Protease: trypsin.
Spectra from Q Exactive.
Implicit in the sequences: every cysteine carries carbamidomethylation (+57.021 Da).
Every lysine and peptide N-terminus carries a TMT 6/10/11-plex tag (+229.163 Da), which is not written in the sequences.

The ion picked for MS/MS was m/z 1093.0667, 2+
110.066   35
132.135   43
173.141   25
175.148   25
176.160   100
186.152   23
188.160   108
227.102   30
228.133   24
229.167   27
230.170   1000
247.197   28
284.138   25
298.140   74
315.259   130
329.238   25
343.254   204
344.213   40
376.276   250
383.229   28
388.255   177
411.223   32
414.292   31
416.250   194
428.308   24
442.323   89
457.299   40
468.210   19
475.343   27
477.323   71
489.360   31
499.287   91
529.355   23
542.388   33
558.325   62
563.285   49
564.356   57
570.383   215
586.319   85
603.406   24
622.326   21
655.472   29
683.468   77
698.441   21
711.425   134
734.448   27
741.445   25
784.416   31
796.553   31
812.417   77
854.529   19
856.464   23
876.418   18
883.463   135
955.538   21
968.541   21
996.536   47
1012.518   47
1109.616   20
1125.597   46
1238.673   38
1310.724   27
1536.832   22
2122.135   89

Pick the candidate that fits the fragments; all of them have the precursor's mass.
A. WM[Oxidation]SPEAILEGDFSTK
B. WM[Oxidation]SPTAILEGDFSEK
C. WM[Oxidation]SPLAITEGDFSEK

Answer A: WM[Oxidation]SPEAILEGDFSTK. Number of matched b and y ions: 10 for A, 3 for B and 3 for C.

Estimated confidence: firm
Peak identities:
m/z 376.276: y1+
m/z 477.323: y2+
m/z 564.356: y3+
m/z 711.425: y4+
m/z 1012.518: y7+
m/z 1125.597: y8+
m/z 1238.673: y9+
m/z 416.250: b1+
m/z 563.285: b2+
m/z 876.418: b5+
m/z 499.287: b2-CH4SO+
m/z 586.319: b3-CH4SO+
m/z 812.417: b5-CH4SO+
m/z 996.536: b7-CH4SO+
m/z 1109.616: b8-CH4SO+
m/z 388.255: a1+
m/z 622.326: a3+
m/z 298.140: int PEA
m/z 411.223: int PEAI
m/z 230.170: intact tag